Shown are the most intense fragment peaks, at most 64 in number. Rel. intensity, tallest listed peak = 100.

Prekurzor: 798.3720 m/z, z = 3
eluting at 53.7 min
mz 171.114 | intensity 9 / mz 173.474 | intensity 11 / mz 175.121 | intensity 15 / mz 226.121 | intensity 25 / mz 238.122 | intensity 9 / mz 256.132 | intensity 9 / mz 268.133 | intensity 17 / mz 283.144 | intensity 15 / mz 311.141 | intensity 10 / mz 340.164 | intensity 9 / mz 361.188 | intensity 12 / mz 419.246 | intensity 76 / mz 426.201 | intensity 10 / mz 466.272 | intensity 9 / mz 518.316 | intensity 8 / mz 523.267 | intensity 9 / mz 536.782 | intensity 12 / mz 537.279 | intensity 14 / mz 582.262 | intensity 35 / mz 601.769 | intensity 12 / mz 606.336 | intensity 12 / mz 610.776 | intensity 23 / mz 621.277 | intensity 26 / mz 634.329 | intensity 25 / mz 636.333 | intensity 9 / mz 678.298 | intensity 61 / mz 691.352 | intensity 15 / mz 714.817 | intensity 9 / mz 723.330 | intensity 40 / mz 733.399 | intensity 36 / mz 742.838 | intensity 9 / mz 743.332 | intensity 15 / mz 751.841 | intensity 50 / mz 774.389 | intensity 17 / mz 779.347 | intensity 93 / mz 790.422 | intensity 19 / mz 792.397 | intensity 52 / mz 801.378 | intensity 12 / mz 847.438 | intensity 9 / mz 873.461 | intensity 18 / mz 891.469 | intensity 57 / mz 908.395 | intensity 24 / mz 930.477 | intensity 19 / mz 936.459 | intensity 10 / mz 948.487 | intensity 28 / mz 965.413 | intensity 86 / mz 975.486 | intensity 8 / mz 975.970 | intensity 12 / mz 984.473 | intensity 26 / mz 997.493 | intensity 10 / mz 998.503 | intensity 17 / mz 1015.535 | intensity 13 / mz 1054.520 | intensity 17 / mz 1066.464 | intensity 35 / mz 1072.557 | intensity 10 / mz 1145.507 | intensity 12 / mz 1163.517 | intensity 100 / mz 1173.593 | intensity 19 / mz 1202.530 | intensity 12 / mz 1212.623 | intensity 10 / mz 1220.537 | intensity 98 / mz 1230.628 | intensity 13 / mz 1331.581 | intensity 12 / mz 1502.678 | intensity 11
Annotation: 175.121: y1, 226.121: int(PQ), 238.122: b3-18, 256.132: b3, 268.133: int(GPP[+15.9949]), 283.144: int(GPQ), 311.141: y5^2, 340.164: int(GPQG), 361.188: y3, 426.201: b5, 466.272: int(PP[+15.9949]GVV), 582.262: y11^2, 601.769: y12-18^2, 610.776: y12^2, 621.277: y5, 678.298: y6, 714.817: y14-17^2, 723.330: y14^2, 742.838: y15-18^2, 743.332: y15-17^2, 751.841: y15^2, 774.389: b9-18, 779.347: y7, 792.397: b9, 801.378: y16^2, 873.461: b10-18, 891.469: b10, 908.395: y8, 930.477: b11-18, 948.487: b11, 965.413: y9, 975.970: y20-17^2, 984.473: y20^2, 1066.464: y10, 1145.507: y11-18, 1163.517: y11, 1202.530: y12-18, 1212.623: b14-18, 1220.537: y12, 1230.628: b14, 1331.581: y13-17, 1502.678: y15
Suggested sequence: TGPP[+15.9949]GPP[+15.9949]GVVGPQGPTGETGP[+15.9949]M[+15.9949]GER 70%

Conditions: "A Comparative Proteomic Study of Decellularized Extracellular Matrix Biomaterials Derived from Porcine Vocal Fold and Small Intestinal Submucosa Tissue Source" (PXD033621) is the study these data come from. Source species: Sus scrofa. Recorded for this sample: material: small intestinal submucosa; treatment: decellularized (commercial). The digesting enzyme was trypsin. MS used: Orbitrap Fusion.